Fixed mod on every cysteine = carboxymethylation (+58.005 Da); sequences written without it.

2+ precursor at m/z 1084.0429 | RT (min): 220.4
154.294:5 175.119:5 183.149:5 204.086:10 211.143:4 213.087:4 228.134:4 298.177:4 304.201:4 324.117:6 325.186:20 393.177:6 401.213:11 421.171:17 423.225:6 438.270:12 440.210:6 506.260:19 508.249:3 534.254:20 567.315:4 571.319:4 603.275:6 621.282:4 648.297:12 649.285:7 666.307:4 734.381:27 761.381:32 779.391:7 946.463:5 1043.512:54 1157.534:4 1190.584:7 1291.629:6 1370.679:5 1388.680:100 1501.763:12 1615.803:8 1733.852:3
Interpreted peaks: 175.119 -> y1, 183.149 -> int PL-CO, 211.143 -> int PL, 213.087 -> int PD, 228.134 -> int LN, 324.117 -> b3-H2O, 325.186 -> int PLN, 401.213 -> y3, 421.171 -> b4-H2O, 423.225 -> int PDPL, 438.270 -> int PLNL, 440.210 -> int DPLN, 534.254 -> b5-H2O, 571.319 -> y5, 648.297 -> b6-H2O, 649.285 -> b6-NH3, 666.307 -> b6, 734.381 -> y6, 761.381 -> b7-H2O, 779.391 -> b7, 946.463 -> y8, 1043.512 -> y9, 1190.584 -> y10, 1291.629 -> y11, 1370.679 -> y12-H2O, 1388.680 -> y12, 1501.763 -> y13, 1615.803 -> y14
Possible sequences: {"EPDPLNLPTFPPDYGLPER": "very high"}
Calculated monoisotopic mass: 2166.0633 Da
Precursor mass error: +3.6 ppm
Cleavages seen: 11 of 18
From protein: NADH dehydrogenase [ubiquinone] 1 beta subcomplex subunit 7 (NDUFB7, F7HN05)
Protein positions: 16-34
Species: Callithrix jacchus
Neutral mass: 2166.071 Da
Order taken from the database: E1-L5, P12-D13, G15-L16, P17-E18

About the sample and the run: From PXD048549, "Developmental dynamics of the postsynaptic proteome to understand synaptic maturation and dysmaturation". The study's record names Callithrix jacchus and Mus musculus. Recorded for this sample: health: normal; time: adult; extract: postsynaptic density fraction. Protease: trypsin. Instrument used: Q Exactive HF-X. Fragmentation used: HCD.